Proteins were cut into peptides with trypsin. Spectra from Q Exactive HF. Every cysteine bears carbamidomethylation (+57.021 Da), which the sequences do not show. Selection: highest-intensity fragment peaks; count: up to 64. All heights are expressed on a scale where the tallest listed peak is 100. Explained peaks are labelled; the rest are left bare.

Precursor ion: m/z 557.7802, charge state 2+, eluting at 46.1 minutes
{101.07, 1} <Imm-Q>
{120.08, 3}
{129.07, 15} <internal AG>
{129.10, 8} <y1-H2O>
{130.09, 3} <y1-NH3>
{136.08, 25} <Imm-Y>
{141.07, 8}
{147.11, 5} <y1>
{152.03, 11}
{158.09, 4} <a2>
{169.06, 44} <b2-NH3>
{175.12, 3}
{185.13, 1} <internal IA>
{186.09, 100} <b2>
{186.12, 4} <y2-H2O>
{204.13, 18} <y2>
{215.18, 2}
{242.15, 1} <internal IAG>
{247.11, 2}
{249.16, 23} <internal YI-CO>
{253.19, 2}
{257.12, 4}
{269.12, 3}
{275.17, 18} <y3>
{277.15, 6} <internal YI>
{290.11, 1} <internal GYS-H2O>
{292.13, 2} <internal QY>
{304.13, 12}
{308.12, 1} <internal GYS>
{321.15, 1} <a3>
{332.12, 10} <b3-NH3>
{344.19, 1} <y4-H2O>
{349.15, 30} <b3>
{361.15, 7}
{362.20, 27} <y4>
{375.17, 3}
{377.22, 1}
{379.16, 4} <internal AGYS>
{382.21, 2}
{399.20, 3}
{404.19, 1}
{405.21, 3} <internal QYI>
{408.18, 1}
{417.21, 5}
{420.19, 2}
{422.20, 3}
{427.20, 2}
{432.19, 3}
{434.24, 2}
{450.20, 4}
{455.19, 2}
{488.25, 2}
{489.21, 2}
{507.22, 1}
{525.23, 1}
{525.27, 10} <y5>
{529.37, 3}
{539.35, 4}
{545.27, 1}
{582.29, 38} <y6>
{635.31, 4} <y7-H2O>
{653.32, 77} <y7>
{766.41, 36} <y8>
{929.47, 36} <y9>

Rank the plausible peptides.
GQYIAGYSAGK [0.99]

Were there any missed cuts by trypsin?
The peptide contains none.

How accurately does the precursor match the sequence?
Computed m/z 557.7800, giving +0.3 ppm error.

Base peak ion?
m/z 186.09 = b2; the first 2 residues (GQ), charge 1+.